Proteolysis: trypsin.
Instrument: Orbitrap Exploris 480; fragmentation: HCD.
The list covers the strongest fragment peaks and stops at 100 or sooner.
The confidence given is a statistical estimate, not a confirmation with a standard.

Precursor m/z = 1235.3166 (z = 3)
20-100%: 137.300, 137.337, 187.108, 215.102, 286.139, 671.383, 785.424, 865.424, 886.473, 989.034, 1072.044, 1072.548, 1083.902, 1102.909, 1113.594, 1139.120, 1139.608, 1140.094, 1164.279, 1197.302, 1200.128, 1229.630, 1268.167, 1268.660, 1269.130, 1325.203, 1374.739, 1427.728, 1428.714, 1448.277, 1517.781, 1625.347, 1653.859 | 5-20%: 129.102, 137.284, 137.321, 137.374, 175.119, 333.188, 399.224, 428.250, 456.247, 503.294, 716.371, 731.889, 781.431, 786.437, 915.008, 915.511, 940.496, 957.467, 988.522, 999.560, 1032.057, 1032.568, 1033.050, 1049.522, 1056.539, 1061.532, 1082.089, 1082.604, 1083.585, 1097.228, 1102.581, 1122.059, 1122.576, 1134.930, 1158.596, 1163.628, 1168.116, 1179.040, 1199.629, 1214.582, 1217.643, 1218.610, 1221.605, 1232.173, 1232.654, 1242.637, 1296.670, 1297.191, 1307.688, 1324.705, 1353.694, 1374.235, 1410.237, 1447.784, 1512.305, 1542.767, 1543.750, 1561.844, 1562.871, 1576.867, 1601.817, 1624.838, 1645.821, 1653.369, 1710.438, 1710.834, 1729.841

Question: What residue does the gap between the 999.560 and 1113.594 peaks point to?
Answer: The interval measures 114.034 and matches asparagine (N), residue mass 114.043.

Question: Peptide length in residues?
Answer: A total of 35 residues.

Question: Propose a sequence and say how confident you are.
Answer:
  DVALGPEQFVLHRVPGLFSVDGQENLTNPAGLTGR, high, 99%

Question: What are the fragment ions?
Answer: 175.119 (y1), 333.188 (y3), 503.294 (y5), 671.383 (y7), 785.424 (y8), 886.473 (y9), 999.560 (y10), 1113.594 (y11), 1242.637 (y12), 1427.728 (y14), 1542.767 (y15), 1072.044 (y21 2+), 1199.629 (y23 2+), 1268.167 (y24 2+), 1324.705 (y25 2+), 1374.235 (y26 2+), 1447.784 (y27 2+), 1624.838 (y30 2+), 1653.369 (y31 2+), 215.102 (b2), 286.139 (b3), 399.224 (b4), 456.247 (b5), 957.467 (b9), 1056.539 (b10), 731.889 (b13 2+), 1561.844 (b14), 781.431 (b14 2+), 915.008 (b17 2+), 1032.057 (b19 2+), 1139.120 (b21 2+), 1353.694 (y13-NH3), 1710.834 (y17-H2O), 1158.596 (b22-H2O 2+), 187.108 (a2), 428.250 (a5), 1229.630 (precursor-NH3 3+), 915.511 (b17 2+ isotope), 1072.548 (y21 2+ isotope), 1200.128 (y23 2+ isotope), 1268.660 (y24 2+ isotope), 1325.203 (y25 2+ isotope), 1374.739 (y26 2+ isotope), 1448.277 (y27 2+ isotope)

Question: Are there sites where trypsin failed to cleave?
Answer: The peptide has 1, after R13.

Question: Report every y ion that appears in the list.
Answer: y1, y3, y5, y7, y8, y9, y10, y11, y12, y14, y15, y21, y23, y24, y25, y26, y27, y30 and y31.

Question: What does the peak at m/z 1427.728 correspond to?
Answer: Peak at m/z 1427.728, assigned y14: the last 14 residues (GQENLTNPAGLTGR), charge 1+.